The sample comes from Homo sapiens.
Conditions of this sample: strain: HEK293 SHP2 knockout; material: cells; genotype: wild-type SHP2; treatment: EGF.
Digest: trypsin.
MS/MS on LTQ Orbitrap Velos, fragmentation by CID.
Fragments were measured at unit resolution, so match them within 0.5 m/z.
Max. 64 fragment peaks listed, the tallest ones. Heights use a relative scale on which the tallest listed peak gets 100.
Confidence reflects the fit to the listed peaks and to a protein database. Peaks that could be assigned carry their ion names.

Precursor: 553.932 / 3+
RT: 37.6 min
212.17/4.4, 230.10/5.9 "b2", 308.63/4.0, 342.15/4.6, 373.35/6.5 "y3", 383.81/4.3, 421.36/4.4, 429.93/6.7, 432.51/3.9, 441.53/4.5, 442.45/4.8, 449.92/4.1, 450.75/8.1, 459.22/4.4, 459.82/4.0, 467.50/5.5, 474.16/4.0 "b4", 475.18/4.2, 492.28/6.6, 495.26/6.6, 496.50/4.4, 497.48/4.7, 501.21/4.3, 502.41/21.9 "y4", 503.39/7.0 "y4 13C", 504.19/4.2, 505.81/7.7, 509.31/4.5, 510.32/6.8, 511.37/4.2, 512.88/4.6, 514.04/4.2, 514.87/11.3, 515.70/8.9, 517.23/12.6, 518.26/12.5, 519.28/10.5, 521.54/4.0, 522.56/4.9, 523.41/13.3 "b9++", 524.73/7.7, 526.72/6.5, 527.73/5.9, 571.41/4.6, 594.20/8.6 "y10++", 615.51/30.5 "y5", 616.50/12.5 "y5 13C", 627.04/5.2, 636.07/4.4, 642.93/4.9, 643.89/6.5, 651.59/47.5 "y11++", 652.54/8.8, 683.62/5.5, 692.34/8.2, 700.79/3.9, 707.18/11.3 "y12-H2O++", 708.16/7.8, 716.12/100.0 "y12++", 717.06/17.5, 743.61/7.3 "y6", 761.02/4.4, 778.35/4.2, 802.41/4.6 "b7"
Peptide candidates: {"DNEDRGDDQLELIK": "near certain"}
Calculated mass: 1658.7748 Da
Matched intensity: 48%
Backbone bonds with an ion: 8 of 13
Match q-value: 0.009
Organism: Homo sapiens
Peptide ends: one end was not made by the enzyme
Order not fixed by the main ion series: D1-N2, R5-D7, L12-K14